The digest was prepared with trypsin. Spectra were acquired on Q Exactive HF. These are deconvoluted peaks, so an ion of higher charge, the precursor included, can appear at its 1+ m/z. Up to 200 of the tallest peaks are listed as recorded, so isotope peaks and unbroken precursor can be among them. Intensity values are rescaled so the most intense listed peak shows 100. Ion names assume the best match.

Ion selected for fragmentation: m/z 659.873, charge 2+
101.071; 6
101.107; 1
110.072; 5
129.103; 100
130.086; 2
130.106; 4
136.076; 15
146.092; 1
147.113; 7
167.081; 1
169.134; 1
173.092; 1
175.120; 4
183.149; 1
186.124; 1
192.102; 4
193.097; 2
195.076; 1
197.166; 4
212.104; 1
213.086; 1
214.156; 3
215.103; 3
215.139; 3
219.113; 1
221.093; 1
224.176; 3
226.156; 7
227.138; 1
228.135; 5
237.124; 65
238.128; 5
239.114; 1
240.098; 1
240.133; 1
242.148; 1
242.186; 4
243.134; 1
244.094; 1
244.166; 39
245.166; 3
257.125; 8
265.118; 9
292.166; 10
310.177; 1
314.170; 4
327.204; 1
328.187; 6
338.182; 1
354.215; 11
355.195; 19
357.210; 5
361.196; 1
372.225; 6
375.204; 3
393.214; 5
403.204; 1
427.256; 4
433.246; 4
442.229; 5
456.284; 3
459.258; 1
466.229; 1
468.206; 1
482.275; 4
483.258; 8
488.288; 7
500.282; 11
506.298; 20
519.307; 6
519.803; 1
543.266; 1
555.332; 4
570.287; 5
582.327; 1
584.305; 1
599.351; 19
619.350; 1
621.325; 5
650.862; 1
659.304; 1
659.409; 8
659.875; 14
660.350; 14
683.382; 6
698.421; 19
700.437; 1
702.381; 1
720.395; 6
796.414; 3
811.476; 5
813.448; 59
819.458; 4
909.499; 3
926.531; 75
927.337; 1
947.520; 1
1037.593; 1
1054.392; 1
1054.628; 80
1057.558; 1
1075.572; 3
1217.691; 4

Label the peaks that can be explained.
* 129.103 = y1-H2O+
* 1054.628 = y9+
* 926.531 = y8+
* 237.124 = a2+
* 813.448 = y7+
* 244.166 = y2+
* 506.298 = b4+
* 599.351 = y5+
* 698.421 = y6+
* 355.195 = y3-NH3+
* 136.076 = imm Y
* 659.875 = prec++
* 500.282 = y4+
* 354.215 = y3-H2O+
* 292.166 = internal YK
* 265.118 = b2+
* 483.258 = y4-NH3+
* 257.125 = internal QQ
* 226.156 = y2-H2O+
* 488.288 = b4-H2O+
* 147.113 = y1+
* 328.187 = internal LDV
* 519.307 = y9-NH3++
* 101.071 = imm Q
* 720.395 = b6+
* 372.225 = y3+
* 393.214 = b3+
* 621.325 = b5+
* 228.135 = internal VQ
* 238.128 = a2+ isotope
* 442.229 = internal DVVQ
* 314.170 = internal DVV
* 427.256 = internal LDVV
* 819.458 = b7+
* 482.275 = y4-H2O+
* 1217.691 = y10+
* 242.186 = internal KL
* 130.106 = y1-H2O+ isotope
* 796.414 = y7-NH3+
* 909.499 = y8-NH3+
* 375.204 = b3-H2O+
* 245.166 = y2+ isotope
* 456.284 = internal KLDV
* 215.103 = internal DV
* 1075.572 = b9+
* 130.086 = y1-NH3+
* 582.327 = y5-NH3+
* 327.204 = internal VVQ
* 947.520 = b8+
* 702.381 = b6-H2O+
* 1037.593 = y9-NH3+
* 650.862 = prec-H2O++
* 101.107 = imm K
* 227.138 = y2-NH3+

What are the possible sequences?
TYKLDVVQQPK (firm)